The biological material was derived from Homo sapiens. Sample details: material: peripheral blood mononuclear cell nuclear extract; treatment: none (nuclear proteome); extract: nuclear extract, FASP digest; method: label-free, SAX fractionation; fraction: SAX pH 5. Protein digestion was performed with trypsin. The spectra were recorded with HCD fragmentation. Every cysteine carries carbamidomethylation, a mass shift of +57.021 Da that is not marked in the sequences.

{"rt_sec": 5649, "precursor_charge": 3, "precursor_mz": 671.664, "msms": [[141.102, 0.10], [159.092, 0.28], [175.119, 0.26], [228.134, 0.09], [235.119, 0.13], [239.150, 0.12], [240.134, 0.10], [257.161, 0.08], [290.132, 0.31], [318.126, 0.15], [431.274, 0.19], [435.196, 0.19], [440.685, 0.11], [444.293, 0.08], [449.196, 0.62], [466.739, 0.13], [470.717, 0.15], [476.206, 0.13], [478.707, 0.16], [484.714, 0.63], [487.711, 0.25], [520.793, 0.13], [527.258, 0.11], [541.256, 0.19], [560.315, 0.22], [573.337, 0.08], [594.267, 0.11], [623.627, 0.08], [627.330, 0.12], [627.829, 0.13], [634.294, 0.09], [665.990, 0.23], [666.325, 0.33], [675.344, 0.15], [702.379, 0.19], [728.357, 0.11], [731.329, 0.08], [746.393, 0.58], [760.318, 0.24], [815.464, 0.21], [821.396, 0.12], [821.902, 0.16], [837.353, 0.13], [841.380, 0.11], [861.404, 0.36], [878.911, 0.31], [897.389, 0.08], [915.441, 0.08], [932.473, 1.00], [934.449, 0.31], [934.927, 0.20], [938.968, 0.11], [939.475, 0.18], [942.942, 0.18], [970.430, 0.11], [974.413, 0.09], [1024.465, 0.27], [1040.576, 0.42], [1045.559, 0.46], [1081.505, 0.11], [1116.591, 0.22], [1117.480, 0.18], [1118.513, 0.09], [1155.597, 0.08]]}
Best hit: KQDWSDHAIWWEQKR
How sure: secure, 99%
Mods: none | Molecular formula: C92H129N27O25 | Monoisotopic mass: 2011.9653 Da | Species: Homo sapiens | Observed mass: 2011.970 Da
Fragment ions:
159.092,immonium W
175.119,y1
239.150,b2-H2O
240.134,b2-NH3
257.161,b2
431.274,y3
440.685,b7-NH3^2+
449.196,b7^2+
466.739,y6^2+
476.206,b8-NH3^2+
484.714,b8^2+
541.256,b9^2+
560.315,y4
627.330,y9^2+
627.829,y9^2+ 13C
634.294,b10^2+
665.990,prec-NH3^3+
666.325,prec-NH3^3+ 13C
728.357,y11^2+
746.393,y5
760.318,b6
821.396,y12^2+
821.902,y12^2+ 13C
878.911,y13^2+
897.389,b7
915.441,y6-NH3
932.473,y6
942.942,y14^2+
1045.559,y7
1081.505,b9
1116.591,y8